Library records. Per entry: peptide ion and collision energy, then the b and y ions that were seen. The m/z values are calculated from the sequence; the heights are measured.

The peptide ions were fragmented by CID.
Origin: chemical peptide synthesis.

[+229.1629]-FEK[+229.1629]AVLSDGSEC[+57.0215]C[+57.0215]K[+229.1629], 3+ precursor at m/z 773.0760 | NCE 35
348.672 = 0.02 [y3++]
376.276 = 0.09 [y1+]
377.239 = 0.03 [b1+]
432.273 = 0.07 [b3++]
467.792 = 0.21 [b4++]
506.281 = 0.05 [b2+]
517.326 = 0.35 [b5++]
536.306 = 0.08 [y2+]
573.868 = 0.26 [b6++]
586.250 = 0.02 [y8++]
617.384 = 0.11 [b7++]
642.792 = 0.01 [y9++]
674.897 = 1.00 [b8++]
696.337 = 0.14 [y3+]
703.408 = 0.10 [b9++]
746.924 = 0.09 [b10++]
811.445 = 0.13 [b11++]
825.380 = 0.06 [y4+]
863.539 = 0.01 [b3+]
891.461 = 0.05 [b12++]
906.473 = 0.08 [y12++]
912.412 = 0.05 [y5+]
934.576 = 0.03 [b4+]
969.433 = 0.39 [y6+]
971.476 = 0.12 [b13++]
1033.645 = 0.03 [b5+]
1084.460 = 0.06 [y7+]
1146.729 = 0.02 [b6+]
1171.492 = 0.11 [y8+]
1284.576 = 0.07 [y9+]
1348.788 = 0.03 [b8+]

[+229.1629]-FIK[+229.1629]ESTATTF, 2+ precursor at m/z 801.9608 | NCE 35
267.134 = 0.01 [y2+]
368.182 = 0.01 [y3+]
377.239 = 0.08 [b1+]
490.323 = 0.09 [b2+]
532.331 = 0.13 [b5++]
582.855 = 0.25 [b6++]
618.374 = 0.40 [b7++]
627.298 = 0.01 [y6+]
668.897 = 1.00 [b8++]
719.421 = 0.78 [b9++]
847.581 = 0.04 [b3+]
976.623 = 0.06 [b4+]
1063.655 = 0.03 [b5+]
1113.599 = 0.09 [y8+]
1164.703 = 0.05 [b6+]
1226.683 = 0.09 [y9+]
1235.740 = 0.07 [b7+]
1336.788 = 0.04 [b8+]

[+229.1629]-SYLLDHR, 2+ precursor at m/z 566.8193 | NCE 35
175.119 = 0.04 [y1+]
312.178 = 0.60 [y2+]
480.266 = 0.01 [b2+]
593.350 = 0.01 [b3+]
706.434 = 0.01 [b4+]
821.461 = 1.00 [b5+]
958.520 = 0.03 [b6+]

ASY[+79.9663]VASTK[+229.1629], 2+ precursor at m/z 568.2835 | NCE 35
376.276 = 1.00 [y1+]
402.106 = 0.34 [b3+]
477.323 = 0.57 [y2+]
489.249 = 0.10 [y6++]
501.174 = 0.66 [b4+]
532.765 = 0.08 [y7++]
564.355 = 0.21 [y3+]
572.212 = 0.07 [b5+]
635.393 = 0.85 [y4+]
659.244 = 0.13 [b6+]
734.461 = 0.40 [y5+]
760.291 = 0.10 [b7+]
977.491 = 0.02 [y6+]

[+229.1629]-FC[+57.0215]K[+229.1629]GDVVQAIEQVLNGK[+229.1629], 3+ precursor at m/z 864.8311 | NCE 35
376.276 = 0.06 [y1+]
377.239 = 0.02 [b1+]
433.297 = 0.16 [y2+]
444.279 = 0.01 [y6++]
533.791 = 0.34 [b5++]
547.340 = 0.30 [y3+]
583.326 = 0.06 [b6++]
632.860 = 0.17 [b7++]
660.424 = 0.47 [y4+]
696.889 = 0.28 [b8++]
732.408 = 0.56 [b9++]
759.493 = 0.17 [y5+]
763.959 = 0.01 [y12++]
788.950 = 0.28 [b10++]
821.472 = 0.02 [y13++]
849.983 = 0.04 [y14++]
853.471 = 0.18 [b11++]
887.551 = 0.10 [y6+]
917.500 = 0.74 [b12++]
967.034 = 1.00 [b13++]
1016.594 = 0.16 [y7+]
1023.577 = 0.28 [b14++]
1066.576 = 0.04 [b5+]
1080.598 = 0.35 [b15++]
1108.627 = 0.08 [y16++]
1129.678 = 0.08 [y8+]
1165.644 = 0.02 [b6+]
1200.715 = 0.06 [y9+]
1264.712 = 0.05 [b7+]
1328.774 = 0.02 [y10+]
1392.771 = 0.02 [b8+]
1463.808 = 0.01 [b9+]
1526.910 = 0.06 [y12+]
1576.892 = 0.02 [b10+]
1705.935 = 0.02 [b11+]

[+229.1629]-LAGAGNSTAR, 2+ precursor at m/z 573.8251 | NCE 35
175.119 = 0.13 [y1+]
246.156 = 0.05 [y2+]
303.154 = 0.01 [y6++]
343.254 = 0.44 [b1+]
347.204 = 0.02 [y3+]
367.183 = 0.02 [y8++]
414.291 = 0.28 [b2+]
434.236 = 0.10 [y4+]
471.313 = 0.16 [b3+]
542.350 = 0.38 [b4+]
548.279 = 0.36 [y5+]
599.371 = 0.12 [b5+]
605.300 = 0.11 [y6+]
676.337 = 0.16 [y7+]
713.414 = 0.20 [b6+]
733.359 = 0.62 [y8+]
800.446 = 0.13 [b7+]
804.396 = 1.00 [y9+]
901.494 = 0.16 [b8+]
972.531 = 0.20 [b9+]

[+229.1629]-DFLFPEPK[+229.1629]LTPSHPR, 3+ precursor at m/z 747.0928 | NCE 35
272.172 = 0.03 [y2+]
345.197 = 0.07 [b1+]
409.231 = 0.01 [y3+]
492.266 = 0.09 [b2+]
496.263 = 0.02 [y4+]
593.315 = 0.11 [y5+]
605.350 = 0.22 [b3+]
631.383 = 1.00 [y9++]
694.363 = 0.16 [y6+]
695.904 = 0.06 [y10++]
716.916 = 0.12 [b8++]
752.418 = 0.20 [b4+]
773.458 = 0.03 [b9++]
807.447 = 0.06 [y7+]
817.964 = 0.17 [y12++]
823.982 = 0.11 [b10++]
849.471 = 0.02 [b5+]
874.506 = 0.06 [y13++]
916.024 = 0.03 [b12++]
948.041 = 0.15 [y14++]
978.513 = 0.37 [b6+]
984.553 = 0.16 [b13++]
1033.080 = 0.07 [b14++]
1261.758 = 0.04 [y9+]
1390.800 = 0.01 [y10+]
1487.853 = 0.02 [y11+]

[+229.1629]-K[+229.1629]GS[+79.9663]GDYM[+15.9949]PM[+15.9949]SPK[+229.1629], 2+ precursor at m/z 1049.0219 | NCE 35
376.276 = 0.05 [y1+]
473.328 = 0.39 [y2+]
560.361 = 0.15 [y3+]
587.428 = 0.16 [b1+]
644.450 = 0.08 [b2+]
707.396 = 0.01 [y4+]
804.449 = 0.64 [y5+]
811.448 = 0.03 [b3+]
812.861 = 0.03 [b10++]
861.388 = 0.03 [b11++]
868.469 = 0.02 [b4+]
951.484 = 1.00 [y6+]
983.496 = 0.81 [b5+]
1114.547 = 0.58 [y7+]
1146.560 = 0.13 [b6+]
1229.574 = 0.09 [y8+]
1286.596 = 0.32 [y9+]
1293.595 = 0.35 [b7+]
1390.648 = 0.02 [b8+]
1453.594 = 0.01 [y10+]
1510.616 = 0.03 [y11+]
1537.683 = 0.06 [b9+]
1624.715 = 0.02 [b10+]
1721.768 = 0.01 [b11+]

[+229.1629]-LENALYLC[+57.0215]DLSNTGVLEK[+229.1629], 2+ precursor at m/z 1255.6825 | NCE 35
376.276 = 0.18 [y1+]
472.297 = 0.18 [b2+]
505.318 = 0.16 [y2+]
586.340 = 0.37 [b3+]
618.402 = 0.33 [y3+]
657.377 = 0.57 [b4+]
717.471 = 0.07 [y4+]
770.461 = 0.87 [b5+]
774.492 = 0.28 [y5+]
875.540 = 0.25 [y6+]
933.524 = 0.96 [b6+]
963.016 = 0.04 [y15++]
989.583 = 0.25 [y7+]
1020.038 = 0.03 [y16++]
1046.608 = 0.61 [b7+]
1076.615 = 0.54 [y8+]
1084.559 = 0.28 [y17++]
1189.699 = 0.98 [y9+]
1206.639 = 0.18 [b8+]
1304.726 = 0.36 [y10+]
1321.666 = 1.00 [b9+]
1434.750 = 0.30 [b10+]
1464.757 = 0.63 [y11+]
1521.782 = 0.15 [b11+]
1577.841 = 0.55 [y12+]
1635.825 = 0.13 [b12+]
1736.873 = 0.09 [b13+]
1740.904 = 0.49 [y13+]
1793.894 = 0.06 [b14+]
1853.988 = 0.16 [y14+]
1892.963 = 0.13 [b15+]
1925.025 = 0.13 [y15+]

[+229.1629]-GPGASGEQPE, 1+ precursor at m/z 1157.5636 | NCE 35
441.266 = 0.02 [b3+]
512.303 = 0.08 [b4+]
599.335 = 0.08 [b5+]
656.357 = 0.06 [b6+]
785.399 = 0.46 [b7+]
871.379 = 0.15 [y9+]
913.458 = 1.00 [b8+]
1010.510 = 0.04 [b9+]

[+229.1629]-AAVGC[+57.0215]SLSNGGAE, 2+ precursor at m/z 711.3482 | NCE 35
219.098 = 0.08 [y2+]
276.119 = 0.04 [y3+]
301.207 = 0.20 [b1+]
333.140 = 0.13 [y4+]
372.244 = 0.22 [b2+]
447.183 = 0.17 [y5+]
471.313 = 0.72 [b3+]
528.334 = 0.36 [b4+]
534.215 = 0.37 [y6+]
647.299 = 0.66 [y7+]
688.365 = 0.83 [b5+]
734.332 = 0.10 [y8+]
775.397 = 0.20 [b6+]
888.481 = 1.00 [b7+]
951.384 = 0.35 [y10+]
975.513 = 0.38 [b8+]
1050.452 = 0.15 [y11+]
1089.556 = 0.27 [b9+]
1121.489 = 0.08 [y12+]
1146.578 = 0.11 [b10+]
1203.599 = 0.14 [b11+]
1274.636 = 0.04 [b12+]

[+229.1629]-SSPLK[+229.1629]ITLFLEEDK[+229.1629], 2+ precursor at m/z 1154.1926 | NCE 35
376.276 = 0.27 [y1+]
491.303 = 0.10 [y2+]
620.345 = 0.46 [y3+]
668.882 = 0.07 [y9++]
723.460 = 0.20 [b9++]
749.388 = 0.43 [y4+]
847.511 = 0.20 [y10++]
862.472 = 0.19 [y5+]
952.579 = 0.11 [y12++]
966.558 = 0.69 [b13++]
971.629 = 0.38 [b5+]
996.095 = 0.83 [y13++]
1009.540 = 0.58 [y6+]
1084.713 = 0.58 [b6+]
1122.624 = 0.96 [y7+]
1185.761 = 0.08 [b7+]
1223.672 = 0.29 [y8+]
1298.845 = 0.13 [b8+]
1336.756 = 0.19 [y9+]
1445.913 = 0.32 [b9+]
1558.997 = 0.27 [b10+]
1688.040 = 0.15 [b11+]
1694.014 = 0.07 [y10+]
1817.083 = 0.10 [b12+]
1932.109 = 1.00 [b13+]